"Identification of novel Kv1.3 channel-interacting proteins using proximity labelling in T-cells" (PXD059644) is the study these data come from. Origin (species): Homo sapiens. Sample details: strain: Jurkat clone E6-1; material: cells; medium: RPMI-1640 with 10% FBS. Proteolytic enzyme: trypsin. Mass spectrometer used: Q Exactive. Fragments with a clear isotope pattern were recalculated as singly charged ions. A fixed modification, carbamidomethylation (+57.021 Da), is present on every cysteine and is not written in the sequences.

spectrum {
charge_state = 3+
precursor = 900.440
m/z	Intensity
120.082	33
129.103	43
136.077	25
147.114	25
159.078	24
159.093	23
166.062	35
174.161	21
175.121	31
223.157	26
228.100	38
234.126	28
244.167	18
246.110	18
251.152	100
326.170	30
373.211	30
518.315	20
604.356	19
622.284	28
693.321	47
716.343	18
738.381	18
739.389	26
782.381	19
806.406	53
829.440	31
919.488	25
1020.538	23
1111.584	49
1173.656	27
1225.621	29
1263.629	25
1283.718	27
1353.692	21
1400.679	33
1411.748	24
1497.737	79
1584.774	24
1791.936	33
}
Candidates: {"SASVTASSESPVEIQNPYLHVEPEK picked at isotope +1": 0.35}
Matched peaks: 147.114 -> y1; 373.211 -> y3; 738.381 -> y6; 1111.584 -> y9; 1225.621 -> y10; 1353.692 -> y11; 1791.936 -> y15; 159.078 -> b2; 246.110 -> b3; 129.103 -> y1-H2O; 228.100 -> b3-H2O; 326.170 -> internal PVE; 136.077 -> imm(Y); 739.389 -> y6 13C